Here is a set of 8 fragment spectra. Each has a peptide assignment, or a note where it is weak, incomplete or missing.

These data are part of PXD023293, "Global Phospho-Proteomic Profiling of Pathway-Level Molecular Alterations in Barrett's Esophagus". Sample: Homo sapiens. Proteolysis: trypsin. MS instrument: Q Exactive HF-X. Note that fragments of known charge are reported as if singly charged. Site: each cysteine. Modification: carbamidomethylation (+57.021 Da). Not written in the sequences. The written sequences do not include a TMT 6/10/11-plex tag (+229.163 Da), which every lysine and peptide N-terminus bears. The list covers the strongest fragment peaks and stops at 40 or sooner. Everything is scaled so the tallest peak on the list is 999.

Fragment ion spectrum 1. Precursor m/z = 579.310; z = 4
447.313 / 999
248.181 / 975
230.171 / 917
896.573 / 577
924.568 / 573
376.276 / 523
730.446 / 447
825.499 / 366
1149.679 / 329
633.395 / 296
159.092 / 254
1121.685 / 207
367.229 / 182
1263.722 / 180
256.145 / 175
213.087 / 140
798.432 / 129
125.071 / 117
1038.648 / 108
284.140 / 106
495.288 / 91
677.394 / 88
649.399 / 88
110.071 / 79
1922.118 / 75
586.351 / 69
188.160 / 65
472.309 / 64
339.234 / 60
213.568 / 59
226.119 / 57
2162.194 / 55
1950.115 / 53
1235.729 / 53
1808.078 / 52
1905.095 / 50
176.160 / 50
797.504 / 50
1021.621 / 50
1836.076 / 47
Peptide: HQESTTETNWPRELK, probable
PTMs: only the fixed ones
Chemical formula: C95[13C]8H162N26[15N]2O32
Observed mass: 2313.211 Da
Identified fragments:
m/z 110.07: immonium H
m/z 159.09: immonium W
m/z 230.17: intact tag
m/z 339.23: a1
m/z 367.23: b1
m/z 376.28: y1
m/z 495.29: b2
m/z 586.35: y7++

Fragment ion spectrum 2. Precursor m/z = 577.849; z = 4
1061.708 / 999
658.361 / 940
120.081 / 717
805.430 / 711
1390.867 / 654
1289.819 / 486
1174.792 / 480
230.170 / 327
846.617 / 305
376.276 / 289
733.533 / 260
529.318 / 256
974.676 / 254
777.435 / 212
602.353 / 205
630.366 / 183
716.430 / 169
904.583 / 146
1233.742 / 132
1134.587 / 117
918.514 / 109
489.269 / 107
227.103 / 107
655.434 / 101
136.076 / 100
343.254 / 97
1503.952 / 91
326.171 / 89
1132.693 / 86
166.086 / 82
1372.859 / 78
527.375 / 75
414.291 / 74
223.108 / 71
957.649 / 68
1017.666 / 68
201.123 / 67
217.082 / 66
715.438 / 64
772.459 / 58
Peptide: IGEEFLTDLSQLKK, confident
PTMs: only the fixed ones
Chemical formula: C97[13C]12H181N20[15N]3O30
Observed mass: 2307.367 Da
Identified fragments:
m/z 120.08: immonium F
m/z 201.12: int LS
m/z 217.08: int TD
m/z 230.17: intact tag
m/z 343.25: b1
m/z 376.28: y1
m/z 529.32: b3
m/z 630.37: a4
m/z 658.36: b4
m/z 733.53: y2
m/z 777.44: a5
m/z 805.43: b5
m/z 846.62: y3
m/z 918.51: b6
m/z 957.65: y4-NH3
m/z 974.68: y4
m/z 1061.71: y5
m/z 1134.59: b8
m/z 1174.79: y6
m/z 1289.82: y7
m/z 1372.86: y8-H2O
m/z 1390.87: y8
m/z 1503.95: y9

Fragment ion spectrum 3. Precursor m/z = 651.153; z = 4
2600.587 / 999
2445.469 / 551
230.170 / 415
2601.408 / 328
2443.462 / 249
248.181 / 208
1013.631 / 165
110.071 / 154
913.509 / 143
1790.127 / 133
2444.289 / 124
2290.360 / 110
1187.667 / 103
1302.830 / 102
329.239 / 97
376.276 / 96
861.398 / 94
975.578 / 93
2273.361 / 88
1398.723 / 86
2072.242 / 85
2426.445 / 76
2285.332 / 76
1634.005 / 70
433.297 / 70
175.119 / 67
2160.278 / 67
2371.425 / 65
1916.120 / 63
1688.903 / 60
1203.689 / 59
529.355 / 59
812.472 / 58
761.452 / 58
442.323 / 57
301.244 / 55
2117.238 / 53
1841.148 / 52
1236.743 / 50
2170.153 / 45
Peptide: VLSPADKTNVKAAWGK, probable
PTMs: only the fixed ones
Chemical formula: C108[13C]16H205N25[15N]4O30
Observed mass: 2600.583 Da
Identified fragments:
m/z 230.17: intact tag
m/z 301.24: a1
m/z 329.24: b1
m/z 376.28: y1
m/z 433.30: y2
m/z 442.32: b2
m/z 529.36: b3
m/z 761.45: y5
m/z 812.47: b6
m/z 1790.13: y10
m/z 1841.15: b11
m/z 2160.28: y14
m/z 2273.36: y15

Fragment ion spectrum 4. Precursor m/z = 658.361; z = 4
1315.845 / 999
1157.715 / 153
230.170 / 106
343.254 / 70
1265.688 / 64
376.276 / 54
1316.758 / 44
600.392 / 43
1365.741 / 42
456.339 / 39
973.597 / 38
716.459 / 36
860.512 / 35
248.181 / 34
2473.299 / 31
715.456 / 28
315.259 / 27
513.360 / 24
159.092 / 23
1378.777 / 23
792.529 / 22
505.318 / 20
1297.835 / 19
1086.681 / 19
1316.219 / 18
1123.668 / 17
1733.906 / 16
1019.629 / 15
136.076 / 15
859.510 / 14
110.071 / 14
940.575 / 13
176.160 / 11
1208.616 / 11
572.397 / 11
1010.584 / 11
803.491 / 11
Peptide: FLKGDSSGDPCTDLFKR, possible; alternatively LICSREHRLGQNGIEDFK, unlikely
Observed mass: 2629.415 Da
Identified fragments (first sequence):
m/z 230.17: intact tag
m/z 792.53: y4
m/z 1019.63: b5
m/z 1265.69: y8
m/z 1365.74: b9

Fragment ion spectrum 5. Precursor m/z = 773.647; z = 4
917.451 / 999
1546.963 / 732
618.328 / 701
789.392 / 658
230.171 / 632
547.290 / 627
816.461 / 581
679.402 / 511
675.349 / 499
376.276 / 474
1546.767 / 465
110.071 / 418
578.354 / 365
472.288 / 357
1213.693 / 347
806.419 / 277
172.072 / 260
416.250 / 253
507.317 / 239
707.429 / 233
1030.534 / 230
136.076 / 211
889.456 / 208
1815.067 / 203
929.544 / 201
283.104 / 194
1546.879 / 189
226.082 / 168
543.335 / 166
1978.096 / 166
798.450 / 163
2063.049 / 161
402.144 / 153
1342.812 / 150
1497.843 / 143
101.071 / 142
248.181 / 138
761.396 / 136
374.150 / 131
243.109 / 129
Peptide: WMAGNQLPSGCYANVGNLLHTAMK, confident
PTMs: only the fixed ones
Chemical formula: C130[13C]8H217N35[15N]2O37S3
Observed mass: 3090.559 Da
Identified fragments:
m/z 101.07: immonium Q
m/z 110.07: immonium H
m/z 136.08: immonium Y
m/z 172.07: int GN
m/z 230.17: intact tag
m/z 243.11: int NQ
m/z 374.15: int MAGN
m/z 376.28: y1
m/z 402.14: int PSGC
m/z 416.25: b1
m/z 507.32: y2
m/z 547.29: b2
m/z 578.35: y3
m/z 618.33: b3
m/z 675.35: b4
m/z 679.40: y4
m/z 761.40: a5
m/z 789.39: b5
m/z 798.45: y5-H2O
m/z 806.42: y20+++
m/z 816.46: y5
m/z 889.46: a6
m/z 917.45: b6
m/z 929.54: y6
m/z 1030.53: b7
m/z 1213.69: y9
m/z 1497.84: y12

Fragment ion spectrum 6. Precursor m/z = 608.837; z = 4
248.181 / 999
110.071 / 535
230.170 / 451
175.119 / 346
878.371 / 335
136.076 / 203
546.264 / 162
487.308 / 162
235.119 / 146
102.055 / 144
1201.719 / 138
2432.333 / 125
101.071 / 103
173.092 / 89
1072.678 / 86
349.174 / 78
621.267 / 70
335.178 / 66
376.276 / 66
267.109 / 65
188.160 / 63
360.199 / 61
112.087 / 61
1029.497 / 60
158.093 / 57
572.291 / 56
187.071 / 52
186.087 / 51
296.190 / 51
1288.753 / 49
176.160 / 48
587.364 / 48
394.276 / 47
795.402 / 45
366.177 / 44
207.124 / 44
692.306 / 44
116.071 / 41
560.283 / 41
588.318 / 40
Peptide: EKVASVESQGQEISGNRR, probable
PTMs: only the fixed ones
Chemical formula: C95[13C]8H176N30[15N]2O35
Observed mass: 2431.319 Da
Identified fragments:
m/z 101.07: immonium Q
m/z 102.06: immonium E
m/z 112.09: immonium R-NH3
m/z 158.09: y1-NH3
m/z 175.12: y1
m/z 230.17: intact tag
m/z 487.31: b5++
m/z 572.29: y5-NH3
m/z 1072.68: b6
m/z 1201.72: b7
m/z 1288.75: b8
m/z 2432.33: parent

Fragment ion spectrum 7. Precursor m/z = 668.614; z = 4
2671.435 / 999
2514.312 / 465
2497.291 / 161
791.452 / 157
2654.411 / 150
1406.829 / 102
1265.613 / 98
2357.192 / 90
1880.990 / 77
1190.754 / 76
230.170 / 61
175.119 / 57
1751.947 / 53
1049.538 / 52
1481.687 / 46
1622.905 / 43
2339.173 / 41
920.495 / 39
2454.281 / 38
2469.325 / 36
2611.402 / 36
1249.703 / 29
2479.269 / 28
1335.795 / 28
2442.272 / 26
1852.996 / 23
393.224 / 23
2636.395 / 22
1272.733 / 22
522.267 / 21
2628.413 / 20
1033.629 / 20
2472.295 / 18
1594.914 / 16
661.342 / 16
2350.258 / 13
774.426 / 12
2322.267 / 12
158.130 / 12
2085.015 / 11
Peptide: MLPPAHHQAFVRHRLEEAFR, probable
PTMs: only the fixed ones
Chemical formula: C118[13C]4H188N37[15N]O28S
Observed mass: 2670.427 Da
Identified fragments:
m/z 175.12: y1
m/z 230.17: intact tag
m/z 393.22: y3
m/z 522.27: y4
m/z 920.50: y7
m/z 1751.95: b13
m/z 2322.27: a18
m/z 2350.26: b18
m/z 2671.44: parent

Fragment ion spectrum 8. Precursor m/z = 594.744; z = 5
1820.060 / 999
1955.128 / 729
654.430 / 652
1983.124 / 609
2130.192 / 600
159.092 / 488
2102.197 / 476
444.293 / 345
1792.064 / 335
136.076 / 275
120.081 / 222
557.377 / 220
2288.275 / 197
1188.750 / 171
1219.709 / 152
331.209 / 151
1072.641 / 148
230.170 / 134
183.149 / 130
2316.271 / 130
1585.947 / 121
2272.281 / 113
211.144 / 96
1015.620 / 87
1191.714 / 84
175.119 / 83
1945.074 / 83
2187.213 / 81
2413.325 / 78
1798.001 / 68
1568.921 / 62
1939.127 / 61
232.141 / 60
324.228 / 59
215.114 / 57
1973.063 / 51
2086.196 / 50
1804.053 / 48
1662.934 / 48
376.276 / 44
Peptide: AVKEEGFPIRPHYFWPLLVGR, confident
PTMs: only the fixed ones
Chemical formula: C138[13C]8H219N33[15N]2O31
Observed mass: 2968.684 Da
Identified fragments:
m/z 120.08: immonium F
m/z 136.08: immonium Y
m/z 159.09: immonium W
m/z 175.12: y1
m/z 183.15: int PI-CO
m/z 211.14: int PI
m/z 215.11: y2-NH3
m/z 230.17: intact tag
m/z 232.14: y2
m/z 324.23: int PLL
m/z 331.21: y3
m/z 444.29: y4
m/z 557.38: y5
m/z 654.43: y6
m/z 1015.62: b5
m/z 1072.64: b6
m/z 1191.71: a7
m/z 1219.71: b7
m/z 1568.92: b10-NH3
m/z 1585.95: b10
m/z 1792.06: a12
m/z 1820.06: b12
m/z 1955.13: a13
m/z 1983.12: b13
m/z 2102.20: a14
m/z 2130.19: b14
m/z 2288.28: a15
m/z 2316.27: b15
m/z 2413.33: b16